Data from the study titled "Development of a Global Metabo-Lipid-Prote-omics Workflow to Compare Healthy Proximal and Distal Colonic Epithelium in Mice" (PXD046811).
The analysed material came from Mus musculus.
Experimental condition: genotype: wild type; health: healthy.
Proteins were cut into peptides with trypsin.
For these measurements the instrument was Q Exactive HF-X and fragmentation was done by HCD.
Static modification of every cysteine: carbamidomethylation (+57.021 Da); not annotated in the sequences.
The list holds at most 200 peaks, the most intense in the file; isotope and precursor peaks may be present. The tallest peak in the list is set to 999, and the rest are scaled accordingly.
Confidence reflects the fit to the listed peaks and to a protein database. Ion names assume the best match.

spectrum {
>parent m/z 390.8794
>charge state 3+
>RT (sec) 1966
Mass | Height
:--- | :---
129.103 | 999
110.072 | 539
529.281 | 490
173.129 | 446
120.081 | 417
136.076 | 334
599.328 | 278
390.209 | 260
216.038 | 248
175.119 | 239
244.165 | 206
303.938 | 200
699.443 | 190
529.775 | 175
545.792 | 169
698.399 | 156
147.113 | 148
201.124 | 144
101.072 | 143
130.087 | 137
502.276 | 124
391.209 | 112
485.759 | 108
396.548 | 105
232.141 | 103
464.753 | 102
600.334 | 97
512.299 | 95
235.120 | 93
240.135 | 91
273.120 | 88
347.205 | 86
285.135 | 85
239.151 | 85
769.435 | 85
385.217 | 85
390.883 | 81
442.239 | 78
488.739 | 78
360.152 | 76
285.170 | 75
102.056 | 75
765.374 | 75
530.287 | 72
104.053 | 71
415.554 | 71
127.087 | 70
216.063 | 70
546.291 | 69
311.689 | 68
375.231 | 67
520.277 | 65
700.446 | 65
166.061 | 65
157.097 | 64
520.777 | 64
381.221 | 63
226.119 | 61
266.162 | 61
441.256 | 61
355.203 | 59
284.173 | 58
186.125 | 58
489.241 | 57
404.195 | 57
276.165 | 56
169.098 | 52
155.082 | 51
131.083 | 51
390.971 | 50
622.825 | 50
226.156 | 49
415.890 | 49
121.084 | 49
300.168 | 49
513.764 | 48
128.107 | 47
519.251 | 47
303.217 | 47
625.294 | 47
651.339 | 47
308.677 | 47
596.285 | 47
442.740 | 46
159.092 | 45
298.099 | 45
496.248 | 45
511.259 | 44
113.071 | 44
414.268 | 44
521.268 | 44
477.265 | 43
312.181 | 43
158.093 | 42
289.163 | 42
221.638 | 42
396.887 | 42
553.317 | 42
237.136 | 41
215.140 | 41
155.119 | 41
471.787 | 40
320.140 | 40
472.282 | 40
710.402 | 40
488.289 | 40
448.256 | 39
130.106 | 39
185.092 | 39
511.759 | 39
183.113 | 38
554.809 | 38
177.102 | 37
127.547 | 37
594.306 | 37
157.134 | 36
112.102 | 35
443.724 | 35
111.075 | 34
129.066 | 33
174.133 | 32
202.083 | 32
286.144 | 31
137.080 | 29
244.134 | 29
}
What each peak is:
ion	m/z
immonium H	110.072
immonium H M+1	111.075
y_1-NH3	158.093
a_2	173.129
a_2 M+1	174.133
y_1	175.119
b_2-H2O	183.113
b_2	201.124
SNA internal	273.120
y_2	276.165
y_5²⁺	300.168
SSNA internal	360.152
y_3	375.231
y_7²⁺	385.217
p³⁺	390.883
y_8²⁺	442.239
y_8²⁺ M+1	442.740
y_9²⁺	485.759
y_4	512.299
y_10-H2O²⁺	520.277
y_10-H2O²⁺ M+1	520.777
y_10²⁺	529.281
y_5	599.328
y_5 M+1	600.334
y_6	698.399
y_7	769.435
Rank 1: LSSNAVSHVTR
Probability correct: 99%
PTMs: none
Formula: C48H83N17O17
Bond coverage: 10 of 10
Protein match: ATP-dependent RNA helicase DDX50 (Ddx50, Q99MJ9)
Protein positions: 609-619
Species: Mus musculus
Measured neutral mass: 1169.616 Da
Order not shown by the fragments: none